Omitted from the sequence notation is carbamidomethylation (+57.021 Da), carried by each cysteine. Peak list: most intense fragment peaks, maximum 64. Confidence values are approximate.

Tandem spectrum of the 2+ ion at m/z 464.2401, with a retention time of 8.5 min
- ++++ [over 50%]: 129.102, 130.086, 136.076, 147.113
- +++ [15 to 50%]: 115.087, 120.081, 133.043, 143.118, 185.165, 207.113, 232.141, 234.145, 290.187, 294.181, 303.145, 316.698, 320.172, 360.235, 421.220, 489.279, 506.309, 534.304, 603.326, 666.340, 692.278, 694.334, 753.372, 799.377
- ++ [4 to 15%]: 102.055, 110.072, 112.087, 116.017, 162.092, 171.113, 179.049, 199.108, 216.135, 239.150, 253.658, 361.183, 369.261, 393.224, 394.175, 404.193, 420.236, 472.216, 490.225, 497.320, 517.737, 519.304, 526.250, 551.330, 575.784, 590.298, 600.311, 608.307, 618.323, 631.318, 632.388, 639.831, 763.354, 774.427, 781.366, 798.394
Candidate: YRTLCSK
Assignment confidence: 0.99
Modified residues: only the fixed ones | Calculated mass: 926.4644 Da | Mass error: +1.4 ppm | Matched intensity: 53% | Bonds covered: 5 of 6 | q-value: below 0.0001 | From protein: Lysophosphatidic acid phosphatase type 6 (Acp6, Q8BP40) | Protein positions: 404-410 | Residues whose order the peaks leave open: Y1-R2
Assignments: 147.113 (y1), 234.145 (y2), 394.175 (y3), 608.307 (y5), 320.172 (b2), 421.220 (b3), 534.304 (b4), 694.334 (b5), 781.366 (b6), 129.102 (y1-H2O), 130.086 (y1-NH3), 216.135 (y2-H2O), 590.298 (y5-H2O), 303.145 (b2-NH3), 404.193 (b3-NH3), 763.354 (b6-H2O), 393.224 (a3), 506.309 (a4), 666.340 (a5), 753.372 (a6), 112.087 (imm R-NH3), 133.043 (imm C(cam)), 136.076 (imm Y)
Likely interfering peptide: LVRQYNEEGRK (3+, m/z 464.59): 360.235 (y3), 369.261 (b3), 489.279 (y4), 497.320 (b4), 618.323 (y5), 774.427 (b6)

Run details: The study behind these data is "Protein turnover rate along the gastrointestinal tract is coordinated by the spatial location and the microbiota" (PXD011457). The biological source of the sample is Mus musculus. Conditions of this sample: fraction: SAX fraction pH 11. Digest: trypsin. Fragment ions were generated by HCD.